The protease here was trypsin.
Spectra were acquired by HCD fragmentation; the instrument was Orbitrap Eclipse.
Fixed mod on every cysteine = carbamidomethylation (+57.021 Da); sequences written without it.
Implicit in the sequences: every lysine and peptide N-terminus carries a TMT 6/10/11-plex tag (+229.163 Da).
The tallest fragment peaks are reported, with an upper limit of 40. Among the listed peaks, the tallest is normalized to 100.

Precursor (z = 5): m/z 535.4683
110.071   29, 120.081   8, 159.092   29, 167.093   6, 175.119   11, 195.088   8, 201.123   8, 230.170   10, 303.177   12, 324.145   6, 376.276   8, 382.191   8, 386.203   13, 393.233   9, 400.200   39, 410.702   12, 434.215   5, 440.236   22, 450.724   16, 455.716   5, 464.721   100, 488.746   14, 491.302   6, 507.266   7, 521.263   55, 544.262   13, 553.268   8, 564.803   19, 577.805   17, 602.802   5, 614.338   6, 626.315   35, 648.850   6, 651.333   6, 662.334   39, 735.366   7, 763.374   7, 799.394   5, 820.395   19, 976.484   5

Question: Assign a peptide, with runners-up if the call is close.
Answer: YPGDHELLWEVEGVGHWHQR, probability 0.99

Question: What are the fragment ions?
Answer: 175.119 y1 +R; 303.177 y2 +Q; 440.236 y3 +H; 626.315 y4 +W; 763.374 y5 +H; 382.191 y5 2+; 820.395 y6 +G; 410.702 y6 2+; 976.484 y8 +GV; 488.746 y8 2+; 553.268 y9 2+ +E; 602.802 y10 2+ +V; 393.233 b1 +Y; 662.334 b4 +PGD; 799.394 b5 +H; 400.200 b5 2+; 464.721 b6 2+ +E; 521.263 b7 2+ +L; 577.805 b8 2+ +L; 735.366 b10 2+ +WE; 544.262 y9-H2O 2+; 455.716 b6-H2O 2+; 167.093 internal GH-CO; 195.088 internal GH; 324.145 internal HW; 110.071 immonium H; 159.092 immonium W; 230.170 intact tag

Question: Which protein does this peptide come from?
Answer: Soluble lamin-associated protein of 75 kDa (Fam169a, Q5XG69), residues 232 to 251.

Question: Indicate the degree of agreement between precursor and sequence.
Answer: Compared with the calculated m/z (535.4690), the error amounts to -1.3 ppm.